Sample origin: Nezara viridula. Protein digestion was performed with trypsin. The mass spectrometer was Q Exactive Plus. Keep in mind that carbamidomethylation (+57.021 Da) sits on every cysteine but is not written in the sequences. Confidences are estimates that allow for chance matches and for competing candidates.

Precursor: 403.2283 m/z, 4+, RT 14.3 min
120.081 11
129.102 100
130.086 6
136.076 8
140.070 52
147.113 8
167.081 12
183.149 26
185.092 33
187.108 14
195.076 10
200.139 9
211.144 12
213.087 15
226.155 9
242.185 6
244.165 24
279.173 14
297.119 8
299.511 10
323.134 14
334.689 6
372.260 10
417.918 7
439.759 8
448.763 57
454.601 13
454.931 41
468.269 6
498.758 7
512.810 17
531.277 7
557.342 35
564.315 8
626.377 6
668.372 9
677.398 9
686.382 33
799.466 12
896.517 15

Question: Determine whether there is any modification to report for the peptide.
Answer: No modification to report.

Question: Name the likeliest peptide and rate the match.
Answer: ETQNLKPLEGQKPK (confident, 99%)

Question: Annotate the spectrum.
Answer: 147.113: y1+, 244.165: y2+, 372.260: y3+, 557.342: y5+, 279.173: y5++, 686.382: y6+, 799.466: y7+, 896.517: y8+, 448.763: y8++, 299.511: y8+++, 512.810: y9++, 626.377: y11++, 417.918: y11+++, 129.102: y1-H2O+, 130.086: y1-NH3+, 226.155: y2-H2O+, 668.372: y6-H2O+, 334.689: y6-H2O++, 439.759: y8-H2O++, 213.087: b2-H2O+, 183.149: int. PL-CO, 211.144: int. PL, 242.185: int. LK